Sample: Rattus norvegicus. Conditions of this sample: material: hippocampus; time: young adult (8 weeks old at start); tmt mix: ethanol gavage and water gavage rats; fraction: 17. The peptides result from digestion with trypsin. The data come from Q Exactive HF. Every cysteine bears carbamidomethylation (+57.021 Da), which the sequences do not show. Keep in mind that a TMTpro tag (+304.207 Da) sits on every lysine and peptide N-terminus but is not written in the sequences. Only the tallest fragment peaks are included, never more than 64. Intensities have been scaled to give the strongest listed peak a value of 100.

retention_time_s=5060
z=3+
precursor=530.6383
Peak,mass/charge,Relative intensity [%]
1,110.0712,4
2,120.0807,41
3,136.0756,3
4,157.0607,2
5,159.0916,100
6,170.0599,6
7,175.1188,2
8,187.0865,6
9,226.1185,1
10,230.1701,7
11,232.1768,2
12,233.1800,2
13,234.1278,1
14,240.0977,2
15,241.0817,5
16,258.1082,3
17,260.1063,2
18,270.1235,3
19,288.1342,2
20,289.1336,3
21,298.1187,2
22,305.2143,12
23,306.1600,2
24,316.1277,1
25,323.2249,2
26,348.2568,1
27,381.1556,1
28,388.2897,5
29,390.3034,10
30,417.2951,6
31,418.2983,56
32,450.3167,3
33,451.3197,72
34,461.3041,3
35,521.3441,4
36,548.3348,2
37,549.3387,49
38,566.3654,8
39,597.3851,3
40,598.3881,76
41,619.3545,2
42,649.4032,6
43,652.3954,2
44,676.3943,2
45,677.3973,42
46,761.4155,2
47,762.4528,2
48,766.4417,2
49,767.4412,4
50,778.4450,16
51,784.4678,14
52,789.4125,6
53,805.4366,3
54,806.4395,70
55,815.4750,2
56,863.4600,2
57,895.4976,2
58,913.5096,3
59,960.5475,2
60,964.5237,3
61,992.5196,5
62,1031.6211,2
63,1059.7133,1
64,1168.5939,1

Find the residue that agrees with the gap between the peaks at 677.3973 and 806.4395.
gap=129.0422; residue=glutamate (E); residue mass=129.0426

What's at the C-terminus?
K (lysine).

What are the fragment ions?
451.3197: y1
598.3881: y2
784.4678: y3
913.5096: y4
418.2983: b1
549.3387: b2
677.3973: b3
806.4395: b4
992.5196: b5
767.4412: y3-NH3
895.4976: y4-H2O
789.4125: b4-NH3
390.3034: a1
521.3441: a2
649.4032: a3
778.4450: a4
964.5237: a5
240.0977: int QE-H2O
258.1082: int QE
260.1063: int MQ
288.1342: int EW-CO
298.1187: int EW-H2O
316.1277: int EW
120.0807: Imm-F
159.0916: Imm-W
305.2143: tag ion

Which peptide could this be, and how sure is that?
LMQEWFK, 99%

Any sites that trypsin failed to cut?
No.